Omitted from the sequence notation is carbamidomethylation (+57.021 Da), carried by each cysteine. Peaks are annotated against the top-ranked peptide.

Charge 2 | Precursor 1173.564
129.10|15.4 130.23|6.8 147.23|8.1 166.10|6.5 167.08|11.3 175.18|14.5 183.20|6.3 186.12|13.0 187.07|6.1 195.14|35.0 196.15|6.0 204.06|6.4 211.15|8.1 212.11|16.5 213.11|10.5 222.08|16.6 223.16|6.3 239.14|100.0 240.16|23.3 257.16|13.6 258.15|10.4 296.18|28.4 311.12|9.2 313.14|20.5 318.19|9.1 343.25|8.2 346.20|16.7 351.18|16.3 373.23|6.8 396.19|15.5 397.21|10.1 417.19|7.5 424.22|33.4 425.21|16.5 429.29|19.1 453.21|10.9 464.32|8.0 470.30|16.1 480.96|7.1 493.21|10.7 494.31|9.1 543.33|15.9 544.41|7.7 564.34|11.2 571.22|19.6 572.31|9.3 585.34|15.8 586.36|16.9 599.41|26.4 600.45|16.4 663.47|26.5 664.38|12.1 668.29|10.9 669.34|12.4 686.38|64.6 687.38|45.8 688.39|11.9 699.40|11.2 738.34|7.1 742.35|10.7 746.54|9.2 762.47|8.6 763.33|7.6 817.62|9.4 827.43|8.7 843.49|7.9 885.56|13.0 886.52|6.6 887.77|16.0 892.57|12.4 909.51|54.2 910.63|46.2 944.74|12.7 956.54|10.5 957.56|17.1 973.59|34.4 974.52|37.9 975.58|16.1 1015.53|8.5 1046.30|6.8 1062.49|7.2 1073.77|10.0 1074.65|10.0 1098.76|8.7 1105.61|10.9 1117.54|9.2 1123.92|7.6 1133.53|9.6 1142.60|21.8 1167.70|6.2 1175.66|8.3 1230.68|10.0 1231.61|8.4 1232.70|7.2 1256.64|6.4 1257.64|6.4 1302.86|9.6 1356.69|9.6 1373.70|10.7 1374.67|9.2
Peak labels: 147.23 (y1 +K), 346.20 (y3 +AQ), 493.21 (y4 +M[Oxidation]), 663.47 (y6 +GL), 762.47 (y7 +V), 973.59 (y9 +PN), 1230.68 (y12 +GTV), 239.14 (b2 +TH), 296.18 (b3 +G), 424.22 (b4 +Q), 571.22 (b5 +F), 686.38 (b6 +D), 1373.70 (b13), 129.10 (y1-H2O), 257.16 (y2-H2O), 956.54 (y9-NH3), 668.29 (b6-H2O), 669.34 (b6-NH3), 1256.64 (b12-H2O), 1257.64 (b12-NH3), 1356.69 (b13-NH3), 211.15 (a2), 396.19 (a4), 543.33 (a5), 957.56 (a9), 572.31 (b5 M+1), 664.38 (y6 M+1), 1231.61 (y12 M+1), 1374.67 (b13 M+1)
Likeliest peptide: THGQFDPTTMGTVPNVGLM[Oxidation]AQK (firm)
Chemical formula: C100H160N28O33S2 | Explained intensity: 37% | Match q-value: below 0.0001 | Taxon: Mycolicibacterium smegmatis | Neutral mass: 2345.113 Da

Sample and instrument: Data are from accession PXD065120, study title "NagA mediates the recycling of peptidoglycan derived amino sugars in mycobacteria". Origin (species): Mycolicibacterium smegmatis. Whole-cell proteomics of Mycobacterium smegmatis wild type and a nagA deletion mutant grown in 7H9 medium to mid-exponential phase. The study asks how loss of the GlcNAc-6-P deacetylase NagA changes cell wall related protein abundance. The sample: material: whole cells; medium: Middlebrook 7H9; time: mid-exponential phase (OD600 0.8); genotype: wild type. Enzyme: trypsin. Instrument for these spectra: Orbitrap Fusion. Expect fragment mass errors of up to 0.5 m/z.